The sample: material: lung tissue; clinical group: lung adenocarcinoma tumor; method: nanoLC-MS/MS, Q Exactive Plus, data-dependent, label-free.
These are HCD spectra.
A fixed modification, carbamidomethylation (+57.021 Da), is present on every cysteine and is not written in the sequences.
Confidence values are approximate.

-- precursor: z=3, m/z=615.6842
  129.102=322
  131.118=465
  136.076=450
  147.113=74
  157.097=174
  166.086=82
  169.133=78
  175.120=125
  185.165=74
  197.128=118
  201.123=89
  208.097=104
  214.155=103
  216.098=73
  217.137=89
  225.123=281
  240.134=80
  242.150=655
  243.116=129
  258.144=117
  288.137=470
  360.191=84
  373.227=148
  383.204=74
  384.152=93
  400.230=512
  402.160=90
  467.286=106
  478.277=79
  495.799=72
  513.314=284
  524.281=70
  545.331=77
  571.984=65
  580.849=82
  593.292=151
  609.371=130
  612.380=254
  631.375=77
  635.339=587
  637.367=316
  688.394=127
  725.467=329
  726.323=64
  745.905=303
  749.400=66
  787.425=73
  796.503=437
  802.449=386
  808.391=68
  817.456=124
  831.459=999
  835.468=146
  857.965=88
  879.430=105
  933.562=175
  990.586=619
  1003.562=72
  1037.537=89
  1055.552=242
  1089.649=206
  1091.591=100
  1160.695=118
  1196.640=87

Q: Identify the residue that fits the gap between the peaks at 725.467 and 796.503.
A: Peak-to-peak difference 71.036; matches alanine (A), residue mass 71.037.

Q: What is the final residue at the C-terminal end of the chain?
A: Arginine, symbol R.

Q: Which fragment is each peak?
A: 175.120 (y1 +R) | 400.230 (y4 +PAG) | 513.314 (y5 +L) | 612.380 (y6 +V) | 725.467 (y7 +L) | 796.503 (y8 +A) | 933.562 (y9 +H) | 467.286 (y9 2+) | 990.586 (y10 +G) | 495.799 (y10 2+) | 1089.649 (y11 +V) | 545.331 (y11 2+) | 1160.695 (y12 +A) | 580.849 (y12 2+) | 631.375 (y13 2+ +T) | 688.394 (y14 2+ +N) | 745.905 (y15 2+ +N(deam)) | 802.449 (y16 2+ +I) | 242.150 (b2 +LQ) | 383.204 (y4-NH3) | 857.965 (y17-NH3 2+) | 225.123 (b2-NH3) | 214.155 (a2) | 129.102 (internal VG-CO) | 157.097 (internal VG) | 216.098 (internal NT) | 402.160 (internal N(deam)NTA)

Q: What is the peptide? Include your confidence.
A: LQIN(deam)NTAVGHALVLPAGR (confidence 95%)

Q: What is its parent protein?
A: Collagen alpha-3(VI) chain (COL6A3, P12111), residues 2555 to 2572.

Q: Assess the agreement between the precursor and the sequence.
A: Compared with the calculated m/z (615.6829), the error amounts to +2.1 ppm.

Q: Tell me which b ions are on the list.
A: b2.